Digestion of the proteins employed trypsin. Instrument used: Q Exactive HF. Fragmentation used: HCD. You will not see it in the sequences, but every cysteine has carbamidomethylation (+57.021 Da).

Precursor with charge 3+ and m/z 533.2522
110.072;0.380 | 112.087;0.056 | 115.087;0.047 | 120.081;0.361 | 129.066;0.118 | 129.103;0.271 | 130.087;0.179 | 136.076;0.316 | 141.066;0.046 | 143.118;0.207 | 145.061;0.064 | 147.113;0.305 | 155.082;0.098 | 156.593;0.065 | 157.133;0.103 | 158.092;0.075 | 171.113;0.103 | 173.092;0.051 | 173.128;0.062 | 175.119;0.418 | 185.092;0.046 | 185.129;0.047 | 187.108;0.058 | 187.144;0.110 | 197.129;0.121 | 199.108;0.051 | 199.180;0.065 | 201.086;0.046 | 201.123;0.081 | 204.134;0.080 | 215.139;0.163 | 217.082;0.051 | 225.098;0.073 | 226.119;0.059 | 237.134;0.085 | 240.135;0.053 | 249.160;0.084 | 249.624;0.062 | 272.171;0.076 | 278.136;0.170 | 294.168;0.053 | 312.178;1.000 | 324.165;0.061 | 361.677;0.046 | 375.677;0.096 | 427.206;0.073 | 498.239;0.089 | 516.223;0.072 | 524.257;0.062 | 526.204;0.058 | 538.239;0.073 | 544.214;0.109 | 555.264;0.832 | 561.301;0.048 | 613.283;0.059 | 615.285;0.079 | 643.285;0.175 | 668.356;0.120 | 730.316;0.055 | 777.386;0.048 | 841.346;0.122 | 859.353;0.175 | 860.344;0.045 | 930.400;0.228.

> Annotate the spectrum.
175.119 -> y_1 | 312.178 -> y_2 | 156.593 -> y_2²⁺ | 427.206 -> y_3 | 498.239 -> y_4 | 249.624 -> y_4²⁺ | 555.264 -> y_5 | 278.136 -> y_5²⁺ | 668.356 -> y_6 | 544.214 -> b_5 | 643.285 -> b_6 | 730.316 -> b_7 | 859.353 -> b_8 | 930.400 -> b_9 | 158.092 -> y_1-NH3 | 294.168 -> y_2-H2O | 538.239 -> y_5-NH3 | 526.204 -> b_5-H2O | 841.346 -> b_8-H2O | 145.061 -> a_2 | 516.223 -> a_5 | 615.285 -> a_6 | 129.066 -> internal GA | 143.118 -> internal IG-CO | 157.133 -> internal AI-CO | 171.113 -> internal IG | 173.092 -> internal EA-CO | 185.129 -> internal AI | 187.108 -> internal VS | 201.086 -> internal EA | 217.082 -> internal SE | 225.098 -> internal SH | 237.134 -> internal HV | 324.165 -> internal SHV | 110.072 -> immonium H | 112.087 -> immonium R-NH3 | 120.081 -> immonium F

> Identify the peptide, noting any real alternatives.
DGFSHVSEAIGADHR
Confidence: 99%

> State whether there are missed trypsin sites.
The peptide contains none.

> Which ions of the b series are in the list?
b5, b6, b7, b8 and b9.